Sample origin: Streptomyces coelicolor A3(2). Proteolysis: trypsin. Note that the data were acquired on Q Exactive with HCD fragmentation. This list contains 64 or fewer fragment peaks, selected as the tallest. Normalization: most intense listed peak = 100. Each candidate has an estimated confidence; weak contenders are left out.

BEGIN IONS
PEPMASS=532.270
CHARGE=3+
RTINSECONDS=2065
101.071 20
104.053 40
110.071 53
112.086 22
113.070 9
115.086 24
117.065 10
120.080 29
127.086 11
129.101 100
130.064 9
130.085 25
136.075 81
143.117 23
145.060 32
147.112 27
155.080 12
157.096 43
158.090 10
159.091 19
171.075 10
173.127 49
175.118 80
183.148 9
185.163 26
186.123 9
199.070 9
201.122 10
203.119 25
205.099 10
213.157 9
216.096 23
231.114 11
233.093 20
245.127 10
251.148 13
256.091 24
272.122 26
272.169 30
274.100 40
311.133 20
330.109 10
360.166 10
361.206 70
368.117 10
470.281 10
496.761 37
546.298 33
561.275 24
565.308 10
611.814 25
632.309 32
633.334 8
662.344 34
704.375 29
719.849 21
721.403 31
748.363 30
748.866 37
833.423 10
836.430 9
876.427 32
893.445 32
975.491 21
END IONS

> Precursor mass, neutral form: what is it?
Evaluating 3 × (m/z − 1.00728) gives 1593.788 Da.

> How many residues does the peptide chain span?
Number of residues: 15.

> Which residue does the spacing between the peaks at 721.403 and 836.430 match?
Gap 115.027: aspartate (D), residue mass 115.027.

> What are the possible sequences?
VGDTMVVGDAYGRVR (99%)

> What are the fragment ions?
104.053: M immonium; 112.086: R-17 immonium; 129.101: a2; 136.075: Y immonium; 157.096: b2; 158.090: y1-17; 175.118: y1; 203.119: internal-MV-28; 205.099: internal-TM-28; 231.114: internal-MV; 233.093: internal-TM; 256.091: internal-GDT-18; 272.122: b3; 274.100: internal-GDT; 361.206: y6^2; 470.281: y4-17; 496.761: y9^2; 546.298: y10^2; 611.814: y11^2; 633.334: y5-17; 662.344: y12^2; 704.375: y6-17; 719.849: y13^2; 721.403: y6; 748.363: y14^2; 748.866: y14^2 13C; 836.430: y7; 876.427: y8-17; 893.445: y8; 975.491: y9-17